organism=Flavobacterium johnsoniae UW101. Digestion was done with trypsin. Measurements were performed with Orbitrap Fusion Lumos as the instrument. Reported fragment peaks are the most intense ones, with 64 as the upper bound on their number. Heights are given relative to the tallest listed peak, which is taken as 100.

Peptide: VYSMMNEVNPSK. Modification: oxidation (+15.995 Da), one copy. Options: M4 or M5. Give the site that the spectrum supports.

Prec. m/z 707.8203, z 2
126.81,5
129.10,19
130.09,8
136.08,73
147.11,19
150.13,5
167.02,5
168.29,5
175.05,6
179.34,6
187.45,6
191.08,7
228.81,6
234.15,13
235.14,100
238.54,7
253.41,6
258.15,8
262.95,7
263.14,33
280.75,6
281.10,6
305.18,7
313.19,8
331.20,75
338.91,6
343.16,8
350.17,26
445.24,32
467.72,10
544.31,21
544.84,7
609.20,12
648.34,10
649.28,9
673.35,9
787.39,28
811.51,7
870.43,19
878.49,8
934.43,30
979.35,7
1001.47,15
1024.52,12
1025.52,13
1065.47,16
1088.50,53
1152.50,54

Site = M5; peptide = VYSMM[+15.9949]NEVNPSK. Checked against y8++ at 467.72 and y8 at 934.43: M5 fits, no fit for M4.

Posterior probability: 99%
Peak annotations: 129.10 -> y1-H2O, 130.09 -> y1-NH3, 136.08 -> Y immonium, 147.11 -> y1, 234.15 -> y2, 235.14 -> a2, 263.14 -> b2, 313.19 -> y3-H2O, 331.20 -> y3, 343.16 -> internal NEV, 350.17 -> b3, 445.24 -> y4, 467.72 -> y8++, 544.31 -> y5, 649.28 -> y11-H2O++, 673.35 -> y6, 787.39 -> y7, 870.43 -> y8-CH4SO, 934.43 -> y8, 1001.47 -> y9-CH4SO, 1065.47 -> y9, 1088.50 -> y10-CH4SO, 1152.50 -> y10